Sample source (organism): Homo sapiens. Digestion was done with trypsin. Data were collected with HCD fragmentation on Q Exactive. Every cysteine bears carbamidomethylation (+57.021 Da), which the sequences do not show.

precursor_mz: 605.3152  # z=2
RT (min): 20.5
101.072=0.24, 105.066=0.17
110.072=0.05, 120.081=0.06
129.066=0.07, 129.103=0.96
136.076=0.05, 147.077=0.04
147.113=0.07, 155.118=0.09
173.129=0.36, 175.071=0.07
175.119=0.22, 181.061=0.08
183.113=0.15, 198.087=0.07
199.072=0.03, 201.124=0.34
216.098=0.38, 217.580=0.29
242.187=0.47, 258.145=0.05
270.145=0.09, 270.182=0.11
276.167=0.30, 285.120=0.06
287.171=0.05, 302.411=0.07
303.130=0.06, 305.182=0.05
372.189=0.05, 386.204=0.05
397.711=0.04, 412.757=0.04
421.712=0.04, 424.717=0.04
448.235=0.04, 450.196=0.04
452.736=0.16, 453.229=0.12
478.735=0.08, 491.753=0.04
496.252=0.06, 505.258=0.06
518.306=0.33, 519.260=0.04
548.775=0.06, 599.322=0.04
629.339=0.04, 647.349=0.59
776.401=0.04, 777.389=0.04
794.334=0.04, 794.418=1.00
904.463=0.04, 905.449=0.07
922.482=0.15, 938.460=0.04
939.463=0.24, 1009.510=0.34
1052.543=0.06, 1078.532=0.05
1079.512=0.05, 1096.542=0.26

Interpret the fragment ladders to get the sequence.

The precursor ion (m/z 605.3152, charge 2+) has a neutral mass of 1208.616 Da.

From the C-terminus, the y series, with water plus one proton (19.018) as its origin:
y1 175.119: +156.101 = R
y2 276.167: +101.048 = T
y(n) 518.306: +242.139 = tentatively E + L/I, or K + N, order unknown
y(n) 647.349: +129.043 = E
y(n) 794.418: +147.069 = F
y(n) 922.482: +128.064 = Q
y(n) 1009.510: +87.028 = S
y(n) 1096.542: +87.032 = S
Last y -> MH+ (whole peptide): 113.08 = L/I

Together the steps give LSSQFE(242.139 Da)TR, with each open stretch written as its mass. Read L as L or I.

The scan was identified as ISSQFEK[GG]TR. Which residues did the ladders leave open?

The gap of 242.139 is K[GG], calculated 242.138.
Its calculated mass is 1208.615 Da, and the precursor gives 1208.616.

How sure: secure
Peak assignments: immonium Q = 101.072 | immonium F = 120.081 | SS-CO internal = 147.077 | a2+ = 173.129 | SS internal = 175.071 | y1+ = 175.119 | b2-H2O+ = 183.113 | SQ-H2O internal = 198.087 | b2+ = 201.124 | SQ internal = 216.098 | b3-H2O+ = 270.145 | y2+ = 276.167 | SSQ-H2O internal = 285.120 | SSQ internal = 303.130 | EK[GG] internal = 372.189 | y5++ = 397.711 | y6-H2O++ = 452.736 | y6-NH3++ = 453.229 | y7-H2O++ = 496.252 | y7++ = 505.258 | y3+ = 518.306 | FEK[GG] internal = 519.260 | y8++ = 548.775 | y4-H2O+ = 629.339 | y4+ = 647.349 | y5-H2O+ = 776.401 | y5-NH3+ = 777.389 | y5+ = 794.418 | y6-H2O+ = 904.463 | y6-NH3+ = 905.449 | y6+ = 922.482 | y7+ = 1009.510 | y8-H2O+ = 1078.532 | y8-NH3+ = 1079.512 | y8+ = 1096.542